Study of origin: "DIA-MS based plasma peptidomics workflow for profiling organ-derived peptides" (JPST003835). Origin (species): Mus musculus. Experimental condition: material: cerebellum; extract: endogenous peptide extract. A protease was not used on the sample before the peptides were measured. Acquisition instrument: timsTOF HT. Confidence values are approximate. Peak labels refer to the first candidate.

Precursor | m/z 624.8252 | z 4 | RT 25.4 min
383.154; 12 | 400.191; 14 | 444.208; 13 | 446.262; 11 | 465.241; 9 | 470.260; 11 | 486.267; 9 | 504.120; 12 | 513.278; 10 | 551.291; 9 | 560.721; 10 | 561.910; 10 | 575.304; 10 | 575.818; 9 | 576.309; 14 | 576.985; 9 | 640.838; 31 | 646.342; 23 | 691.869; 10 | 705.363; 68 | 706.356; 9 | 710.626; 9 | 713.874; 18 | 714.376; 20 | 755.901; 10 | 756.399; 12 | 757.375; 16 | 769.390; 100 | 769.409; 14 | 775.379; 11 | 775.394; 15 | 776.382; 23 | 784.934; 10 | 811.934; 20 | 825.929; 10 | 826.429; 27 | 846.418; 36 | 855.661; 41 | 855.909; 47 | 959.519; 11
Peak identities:
446.262  y4
575.304  y5
646.342  y6
775.379  y7
846.418  y8
959.519  y9
400.191  b3
513.278  b4
640.838  b11²⁺
705.363  b12²⁺
769.390  b13²⁺
825.929  b14²⁺
757.375  y7-H2O
444.208  internal EADK
486.267  internal RELS
ID: NRELSAERPLNEQIAEAEADKI
Assignment confidence: probable
Chemical formula: C104H174N32O39
Monoisotopic mass: 2495.2616 Da
Bonds covered: 10 of 21
Protein: Secretogranin-3 (Scg3, P47867)
Species: Mus musculus
Observed mass: 2495.272 Da
Residues the ladder does not order: N1-E3, S5-N11, A19-I22